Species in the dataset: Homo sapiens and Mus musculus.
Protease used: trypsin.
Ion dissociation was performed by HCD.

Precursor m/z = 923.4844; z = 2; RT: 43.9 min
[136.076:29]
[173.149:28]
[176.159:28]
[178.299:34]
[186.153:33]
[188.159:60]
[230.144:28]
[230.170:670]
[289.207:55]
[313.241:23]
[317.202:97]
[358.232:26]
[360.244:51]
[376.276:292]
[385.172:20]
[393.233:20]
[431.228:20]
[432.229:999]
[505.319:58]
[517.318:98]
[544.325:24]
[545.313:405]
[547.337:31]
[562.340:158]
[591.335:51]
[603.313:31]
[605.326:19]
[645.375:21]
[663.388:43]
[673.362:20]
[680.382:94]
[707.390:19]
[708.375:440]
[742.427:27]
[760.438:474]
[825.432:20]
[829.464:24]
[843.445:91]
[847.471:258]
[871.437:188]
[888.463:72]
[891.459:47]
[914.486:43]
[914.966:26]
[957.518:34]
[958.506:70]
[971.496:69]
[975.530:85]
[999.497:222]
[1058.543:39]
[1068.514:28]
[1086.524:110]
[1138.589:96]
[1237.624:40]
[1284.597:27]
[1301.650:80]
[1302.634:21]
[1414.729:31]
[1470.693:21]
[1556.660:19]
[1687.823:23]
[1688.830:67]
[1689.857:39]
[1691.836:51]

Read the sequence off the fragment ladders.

The precursor ion at m/z 923.4844 carries charge 2+, so its neutral mass is 1844.954 Da.

The y ladder begins at 19.018 (water plus a proton) and is read from the C-terminus:
y1 376.276: +357.258 = K(+229.16)
y2 505.319: +129.043 = E
y3 562.340: +57.021 = G
y4 663.388: +101.048 = T
y5 760.438: +97.050 = P
y6 847.471: +87.033 = S
y7 975.530: +128.059 = Q
y8 1138.589: +163.059 = Y
y9 1301.650: +163.061 = Y
y10 1414.729: +113.079 = L/I
End of the y ladder to MH+: 431.23 = a gap consistent with A + M, or D + S, after taking off the terminal +229.16

b ladder, read from the N-terminal end, beginning with a proton (1.007):
b1 317.202: +316.195 = S with the terminal +229.16
b2 432.229: +115.027 = D
b3 545.313: +113.084 = L/I
b4 708.375: +163.062 = Y
b5 871.437: +163.062 = Y
b6 999.497: +128.060 = Q
b7 1086.524: +87.027 = S
b? 1470.693: +384.169 = an unread stretch
Taking water and the last b ion from MH+ leaves 357.26 = K(+229.16)

The peptide comes out as (+229.16)-SDIYYQSPTGEK(+229.16), calculated mass 1844.956 Da. Caveat: nothing in these steps tells L from I.

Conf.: 0.99
Assigned peaks: 376.276 -> y1, 505.319 -> y2, 562.340 -> y3, 663.388 -> y4, 760.438 -> y5, 847.471 -> y6, 975.530 -> y7, 1138.589 -> y8, 1301.650 -> y9, 1414.729 -> y10, 317.202 -> b1, 432.229 -> b2, 545.313 -> b3, 708.375 -> b4, 871.437 -> b5, 999.497 -> b6, 1086.524 -> b7, 1470.693 -> b11, 544.325 -> y3-H2O, 645.375 -> y4-H2O, 742.427 -> y5-H2O, 829.464 -> y6-H2O, 957.518 -> y7-H2O, 958.506 -> y7-NH3, 1068.514 -> b7-H2O, 289.207 -> a1, 517.318 -> a3, 680.382 -> a4, 843.445 -> a5, 971.496 -> a6, 914.486 -> prec-H2O++, 914.966 -> prec-NH3++, 385.172 -> PTGE internal, 136.076 -> immonium Y, 230.170 -> whole tag